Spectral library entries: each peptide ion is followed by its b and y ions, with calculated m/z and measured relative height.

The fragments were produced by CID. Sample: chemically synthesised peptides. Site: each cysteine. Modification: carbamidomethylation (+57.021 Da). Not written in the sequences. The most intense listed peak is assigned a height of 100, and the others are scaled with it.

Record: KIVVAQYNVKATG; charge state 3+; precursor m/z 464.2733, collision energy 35
171.131 2 b3++
177.087 5 y2
238.147 2 y5++
242.186 4 b2
248.124 3 y3
256.184 10 b5++
295.169 15 y6++
320.213 68 b6++
341.255 16 b3
376.219 91 y4
401.745 60 b7++
440.323 74 b4
475.287 41 y5
476.248 39 y9++
508.300 50 b9++
511.360 50 b5
525.783 17 y10++
572.348 16 b10++
575.317 4 y11++
589.330 75 y6
607.866 53 b11++
631.859 6 y12++
639.419 91 b6
658.390 100 b12++
752.394 53 y7
802.482 12 b7
916.525 5 b8
1015.594 2 b9

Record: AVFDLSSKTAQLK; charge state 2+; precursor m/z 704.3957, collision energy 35
260.197 7 y2
318.181 2 b3
388.255 5 y3
431.753 3 y8++
433.208 17 b4
459.293 12 y4
475.253 3 b9++
488.295 21 y9++
546.292 26 b5
560.340 30 y5
619.343 100 y11++
631.343 3 b12++
633.324 8 b6
668.877 11 y12++
688.435 13 y6
720.356 2 b7
775.467 29 y7
848.451 5 b8
862.499 76 y8
949.499 8 b9
975.583 27 y9
1020.536 5 b10
1090.610 18 y10
1148.595 15 b11
1237.679 16 y11
1261.679 12 b12

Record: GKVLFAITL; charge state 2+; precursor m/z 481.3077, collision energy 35
186.124 4 b2
233.150 64 y2
285.192 3 b3
346.234 41 y3
365.237 3 b7++
398.276 73 b4
415.760 37 b8++
417.271 58 y4
452.797 26 y8++
545.345 74 b5
564.339 69 y5
616.382 51 b6
677.423 6 y6
729.466 100 b7
776.492 10 y7
830.513 48 b8

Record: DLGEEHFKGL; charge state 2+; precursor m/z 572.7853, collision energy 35
189.123 7 y2
229.118 25 b2
286.140 9 b3
301.176 2 y5++
317.218 16 y3
341.146 1 b6++
365.698 4 y6++
414.680 8 b7++
415.182 7 b4
430.219 4 y7++
458.730 100 y8++
464.287 28 y4
478.727 23 b8++
507.238 67 b9++
515.272 86 y9++
544.225 40 b5
601.346 28 y5
681.284 27 b6
730.388 31 y6
828.352 25 b7
859.431 8 y7
916.452 63 y8
956.447 24 b8
1013.469 3 b9

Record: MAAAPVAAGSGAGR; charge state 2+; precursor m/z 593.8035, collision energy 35
175.119 1 y1
203.085 4 b2
274.122 19 b3
345.159 23 b4
360.199 4 y4
421.728 9 y10++
442.212 1 b5
447.231 4 y5
457.246 8 y11++
492.765 5 y12++
504.252 12 y6
528.283 2 y13++
541.280 7 b6
575.290 18 y7
612.317 7 b7
646.327 8 y8
683.354 10 b8
740.376 3 b9
745.395 3 y9
827.408 3 b10
842.448 100 y10
913.485 7 y11
955.467 2 b12
984.522 7 y12

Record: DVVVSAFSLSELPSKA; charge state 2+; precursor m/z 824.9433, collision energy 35
305.182 2 y3
314.171 5 b3
402.235 95 y4
413.239 4 b4
500.271 2 b5
515.319 21 y5
571.309 3 b6
644.361 10 y6
718.377 10 b7
731.393 18 y7
780.419 4 b15++
805.409 5 b8
844.477 5 y8
918.493 9 b9
931.509 11 y9
1005.525 9 b10
1078.578 13 y10
1134.568 9 b11
1149.615 5 y11
1236.647 9 y12
1247.652 100 b12
1335.715 3 y13
1344.705 2 b13
1431.737 4 b14

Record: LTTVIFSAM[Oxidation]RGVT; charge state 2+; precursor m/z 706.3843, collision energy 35
415.255 5 b4
432.257 5 y4
528.339 7 b5
568.810 14 b10++
579.292 11 y5
597.321 95 b11++
646.855 100 b12++
649.842 4 y12++
650.329 11 y6
675.408 11 b6
737.361 16 y7
884.429 21 y8
980.512 4 b9
997.514 11 y9
1136.613 5 b10
1193.635 14 b11